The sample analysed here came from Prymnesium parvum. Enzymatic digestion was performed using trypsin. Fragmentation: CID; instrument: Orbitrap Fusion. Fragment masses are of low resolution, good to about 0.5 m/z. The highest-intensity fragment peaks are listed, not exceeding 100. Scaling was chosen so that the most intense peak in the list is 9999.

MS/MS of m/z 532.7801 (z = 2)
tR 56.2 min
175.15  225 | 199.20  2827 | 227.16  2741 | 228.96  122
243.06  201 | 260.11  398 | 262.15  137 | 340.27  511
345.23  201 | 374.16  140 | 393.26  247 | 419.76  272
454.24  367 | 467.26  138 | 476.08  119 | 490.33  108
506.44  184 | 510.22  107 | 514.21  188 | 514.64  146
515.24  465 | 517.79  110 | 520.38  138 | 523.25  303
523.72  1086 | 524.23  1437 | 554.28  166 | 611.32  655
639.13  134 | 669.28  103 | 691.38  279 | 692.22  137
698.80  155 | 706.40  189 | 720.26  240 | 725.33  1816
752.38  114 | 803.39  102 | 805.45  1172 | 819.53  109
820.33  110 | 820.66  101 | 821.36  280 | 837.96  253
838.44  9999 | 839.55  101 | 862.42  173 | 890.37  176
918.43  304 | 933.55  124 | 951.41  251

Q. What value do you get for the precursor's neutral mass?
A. Applying (m/z − 1.00728) × 2 yields 1063.546 Da.

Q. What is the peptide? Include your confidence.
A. LILNGEYDK (secure)

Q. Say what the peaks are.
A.
838.44	y7
199.20	a2
227.16	b2
725.33	y6
523.72	p-18^2+
611.32	y5
340.27	b3
454.24	b4
918.43	b8
821.36	y7-17
419.76	y7^2+
951.41	y8
839.55	y7 iso1

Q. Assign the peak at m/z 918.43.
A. The peak at m/z 918.43 is b8: the first 8 residues (LILNGEYD), charge 1+.

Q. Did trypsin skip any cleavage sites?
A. None present.

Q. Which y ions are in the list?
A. y5, y6, y7 and y8.

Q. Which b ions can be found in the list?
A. b2, b3, b4 and b8.